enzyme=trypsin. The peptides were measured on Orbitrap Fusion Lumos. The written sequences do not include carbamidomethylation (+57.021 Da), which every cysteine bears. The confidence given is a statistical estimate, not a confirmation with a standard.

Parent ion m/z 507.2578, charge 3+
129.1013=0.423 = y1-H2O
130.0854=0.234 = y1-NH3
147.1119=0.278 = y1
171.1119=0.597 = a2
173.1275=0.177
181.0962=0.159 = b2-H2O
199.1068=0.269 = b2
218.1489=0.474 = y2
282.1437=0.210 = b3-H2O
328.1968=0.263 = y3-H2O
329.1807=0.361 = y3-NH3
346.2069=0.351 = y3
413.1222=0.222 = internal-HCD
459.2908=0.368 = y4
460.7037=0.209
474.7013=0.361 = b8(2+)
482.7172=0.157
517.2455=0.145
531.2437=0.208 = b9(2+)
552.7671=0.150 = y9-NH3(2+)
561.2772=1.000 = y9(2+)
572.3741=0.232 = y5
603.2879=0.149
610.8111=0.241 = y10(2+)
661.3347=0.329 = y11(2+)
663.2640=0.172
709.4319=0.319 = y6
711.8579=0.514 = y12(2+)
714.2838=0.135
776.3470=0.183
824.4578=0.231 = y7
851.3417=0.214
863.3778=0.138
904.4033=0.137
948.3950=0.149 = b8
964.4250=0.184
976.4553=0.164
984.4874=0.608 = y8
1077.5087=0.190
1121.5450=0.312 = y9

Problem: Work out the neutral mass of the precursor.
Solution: That works out to 1518.752 Da: (m/z − 1.00728) × 3.

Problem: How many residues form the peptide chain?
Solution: It has 13 residues.

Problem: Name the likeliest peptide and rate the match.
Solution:
  PTTVHCDHLIQAK 99%